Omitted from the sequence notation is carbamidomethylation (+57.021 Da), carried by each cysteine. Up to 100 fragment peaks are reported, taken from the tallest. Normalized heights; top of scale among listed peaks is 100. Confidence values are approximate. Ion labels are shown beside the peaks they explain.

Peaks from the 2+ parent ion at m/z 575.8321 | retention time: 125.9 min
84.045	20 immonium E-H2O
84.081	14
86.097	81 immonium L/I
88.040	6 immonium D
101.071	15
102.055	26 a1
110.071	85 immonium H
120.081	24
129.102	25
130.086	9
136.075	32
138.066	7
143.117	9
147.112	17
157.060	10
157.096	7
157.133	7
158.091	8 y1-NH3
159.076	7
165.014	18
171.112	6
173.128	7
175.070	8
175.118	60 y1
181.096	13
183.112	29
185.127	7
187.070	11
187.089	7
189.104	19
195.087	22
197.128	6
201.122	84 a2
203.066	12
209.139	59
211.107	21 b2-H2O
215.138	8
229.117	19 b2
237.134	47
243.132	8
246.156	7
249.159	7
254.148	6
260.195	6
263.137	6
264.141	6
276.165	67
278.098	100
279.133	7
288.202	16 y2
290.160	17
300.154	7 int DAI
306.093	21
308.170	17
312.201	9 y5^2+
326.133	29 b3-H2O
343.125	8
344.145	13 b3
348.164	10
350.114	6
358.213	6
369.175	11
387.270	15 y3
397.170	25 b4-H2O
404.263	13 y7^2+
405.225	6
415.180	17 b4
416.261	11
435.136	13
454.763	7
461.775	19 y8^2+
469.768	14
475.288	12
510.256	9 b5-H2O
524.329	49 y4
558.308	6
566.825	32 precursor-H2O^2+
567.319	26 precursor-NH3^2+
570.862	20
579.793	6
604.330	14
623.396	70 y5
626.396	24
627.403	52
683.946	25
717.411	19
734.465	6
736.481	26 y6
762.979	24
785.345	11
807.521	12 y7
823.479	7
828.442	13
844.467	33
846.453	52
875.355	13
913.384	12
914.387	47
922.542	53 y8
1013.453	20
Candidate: EVDAIVHVIR (firm, 99%)
Molecular formula: C51H87N15O15; Monoisotopic mass: 1149.6506 Da; Precursor error: -0.8 ppm; Backbone bonds with an ion: 8 of 9; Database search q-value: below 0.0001; Measured neutral mass: 1149.650 Da

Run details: Sample details: organism: Synechococcus; treatment: cyanophage infection. The protein sample was treated with trypsin for digestion. Mass spectrometer: Q Exactive. Fragmentation method: HCD.